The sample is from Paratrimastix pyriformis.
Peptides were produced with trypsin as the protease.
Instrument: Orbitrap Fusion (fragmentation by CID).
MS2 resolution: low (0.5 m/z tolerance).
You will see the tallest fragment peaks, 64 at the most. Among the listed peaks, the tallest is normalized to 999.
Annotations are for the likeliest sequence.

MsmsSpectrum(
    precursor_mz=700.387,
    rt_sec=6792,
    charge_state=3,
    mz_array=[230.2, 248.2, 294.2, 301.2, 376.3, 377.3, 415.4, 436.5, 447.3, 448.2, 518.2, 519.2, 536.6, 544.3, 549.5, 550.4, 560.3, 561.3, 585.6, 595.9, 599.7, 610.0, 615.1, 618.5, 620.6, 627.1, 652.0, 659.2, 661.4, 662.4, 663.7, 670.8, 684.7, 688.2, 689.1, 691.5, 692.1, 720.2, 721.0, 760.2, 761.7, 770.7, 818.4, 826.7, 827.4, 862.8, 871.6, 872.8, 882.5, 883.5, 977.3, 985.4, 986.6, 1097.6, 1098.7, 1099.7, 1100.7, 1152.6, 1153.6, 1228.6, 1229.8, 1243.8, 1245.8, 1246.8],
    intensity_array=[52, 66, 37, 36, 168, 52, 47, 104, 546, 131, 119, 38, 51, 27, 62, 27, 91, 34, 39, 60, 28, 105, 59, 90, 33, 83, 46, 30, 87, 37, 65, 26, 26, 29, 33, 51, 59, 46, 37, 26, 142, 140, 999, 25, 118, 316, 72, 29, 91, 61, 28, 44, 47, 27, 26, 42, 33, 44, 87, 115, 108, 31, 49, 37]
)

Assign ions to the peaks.
376.3: y1
377.3: y1 isotope
436.5: y6 2+
447.3: y2
448.2: y2 isotope
544.3: b3
560.3: y3
561.3: y3 isotope
661.4: y4
662.4: y4 isotope
691.5: y10 2+
770.7: b12 2+
818.4: b13-H2O 2+
827.4: b13 2+
862.8: b14 2+
871.6: y6
1097.6: b8
1099.7: y8-H2O
1228.6: b9
1229.8: b9 isotope

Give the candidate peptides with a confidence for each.
  [TMT6plex]-TVNSSTYDMPITIAK[TMT6plex] (99%)

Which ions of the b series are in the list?
b3, b8, b9, b12, b13 and b14.

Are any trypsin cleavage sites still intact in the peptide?
Count: 0.

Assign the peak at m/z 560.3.
Ion y3 is the peak at m/z 560.3: the last 3 residues (IAK), charge 1+.

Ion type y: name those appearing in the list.
y1, y2, y3, y4, y6 and y10.